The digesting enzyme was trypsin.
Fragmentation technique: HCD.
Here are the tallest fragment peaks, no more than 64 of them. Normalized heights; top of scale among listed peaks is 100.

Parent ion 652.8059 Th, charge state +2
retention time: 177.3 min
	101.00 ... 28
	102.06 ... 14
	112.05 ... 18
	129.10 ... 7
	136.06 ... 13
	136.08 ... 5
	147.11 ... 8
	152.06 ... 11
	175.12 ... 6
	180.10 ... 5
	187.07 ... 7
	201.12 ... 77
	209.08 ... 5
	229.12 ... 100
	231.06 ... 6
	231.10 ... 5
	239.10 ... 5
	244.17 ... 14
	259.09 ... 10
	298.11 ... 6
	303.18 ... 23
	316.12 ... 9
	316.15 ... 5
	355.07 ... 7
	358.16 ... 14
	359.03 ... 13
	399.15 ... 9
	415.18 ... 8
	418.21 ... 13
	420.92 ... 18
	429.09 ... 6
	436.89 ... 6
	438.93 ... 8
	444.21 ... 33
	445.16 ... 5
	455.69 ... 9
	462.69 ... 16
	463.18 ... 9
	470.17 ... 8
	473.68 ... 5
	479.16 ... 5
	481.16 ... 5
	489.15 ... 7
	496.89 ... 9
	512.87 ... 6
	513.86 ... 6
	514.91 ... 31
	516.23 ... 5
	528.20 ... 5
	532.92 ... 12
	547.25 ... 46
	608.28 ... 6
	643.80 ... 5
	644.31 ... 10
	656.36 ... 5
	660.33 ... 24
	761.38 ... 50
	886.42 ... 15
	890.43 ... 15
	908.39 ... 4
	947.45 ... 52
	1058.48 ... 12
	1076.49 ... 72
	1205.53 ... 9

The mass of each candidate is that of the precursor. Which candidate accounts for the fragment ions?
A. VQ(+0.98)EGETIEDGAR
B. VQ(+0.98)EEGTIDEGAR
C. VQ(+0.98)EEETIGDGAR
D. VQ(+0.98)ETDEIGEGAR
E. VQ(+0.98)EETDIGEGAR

Final answer: A, VQ(+0.98)EGETIEDGAR. The b and y ion matches total 13 for A, 10 for B, 8 for C, 7 for D and 7 for E.

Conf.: strong, 90%
Explained peaks:
  102.06 imm. E
  175.12 y1+
  187.07 internal EG
  201.12 a2+
  229.12 b2+
  231.10 internal ET
  259.09 internal Q(+0.98)E
  298.11 internal Q(+0.98)EG-H2O
  303.18 y3+
  316.12 internal Q(+0.98)EG
  358.16 b3+
  415.18 b4+
  418.21 y4+
  445.16 internal Q(+0.98)EGE
  547.25 y5+
  643.80 precursor-H2O++
  660.33 y6+
  761.38 y7+
  890.43 y8+
  947.45 y9+
  1058.48 y10-H2O+
  1076.49 y10+
  1205.53 y11+